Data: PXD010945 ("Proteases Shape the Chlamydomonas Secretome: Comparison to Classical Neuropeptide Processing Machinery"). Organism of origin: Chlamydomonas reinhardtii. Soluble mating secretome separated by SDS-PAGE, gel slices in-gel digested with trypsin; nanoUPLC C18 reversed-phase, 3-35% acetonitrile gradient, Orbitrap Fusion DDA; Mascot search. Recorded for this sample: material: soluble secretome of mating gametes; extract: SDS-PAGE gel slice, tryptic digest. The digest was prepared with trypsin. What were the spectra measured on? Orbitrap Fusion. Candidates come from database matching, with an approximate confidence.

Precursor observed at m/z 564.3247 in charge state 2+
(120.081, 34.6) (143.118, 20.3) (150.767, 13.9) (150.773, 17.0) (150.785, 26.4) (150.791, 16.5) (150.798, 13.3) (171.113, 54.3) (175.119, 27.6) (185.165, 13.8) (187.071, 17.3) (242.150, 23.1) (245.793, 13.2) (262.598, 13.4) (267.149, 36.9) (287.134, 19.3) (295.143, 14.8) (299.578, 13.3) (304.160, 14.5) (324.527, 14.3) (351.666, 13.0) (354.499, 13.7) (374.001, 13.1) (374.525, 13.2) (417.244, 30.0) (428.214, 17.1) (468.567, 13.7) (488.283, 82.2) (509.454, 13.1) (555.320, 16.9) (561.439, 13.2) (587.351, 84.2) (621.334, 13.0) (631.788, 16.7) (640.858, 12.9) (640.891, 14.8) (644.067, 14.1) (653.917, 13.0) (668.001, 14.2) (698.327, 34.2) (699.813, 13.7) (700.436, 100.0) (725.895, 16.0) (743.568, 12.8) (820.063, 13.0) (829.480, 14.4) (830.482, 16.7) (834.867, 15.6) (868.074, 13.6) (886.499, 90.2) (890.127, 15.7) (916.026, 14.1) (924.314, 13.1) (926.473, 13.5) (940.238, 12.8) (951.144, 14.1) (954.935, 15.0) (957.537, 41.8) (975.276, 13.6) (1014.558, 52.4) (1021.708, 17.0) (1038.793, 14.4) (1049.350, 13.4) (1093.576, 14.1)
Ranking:
1. LGAGELVALER: 99%
Modifications: none
Precursor error: +0.2 ppm
Share of listed intensity explained: 49%
Cleavages seen: 10 of 10
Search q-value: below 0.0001
Protein: DAAF9 N-terminal domain-containing protein (CHLRE_11g467556v5, A0A2K3D7A4)
Protein's organism: Chlamydomonas reinhardtii
Observed mass: 1126.635 Da
Assignments: [(175.119, "y1"), (304.160, "y2"), (417.244, "y3"), (488.283, "y4"), (587.351, "y5"), (700.436, "y6"), (829.480, "y7"), (886.499, "y8"), (957.537, "y9"), (1014.558, "y10"), (171.113, "b2"), (242.150, "b3"), (428.214, "b5"), (287.134, "y2-NH3"), (143.118, "a2"), (555.320, "prec-H2O++"), (187.071, "internal-GE")]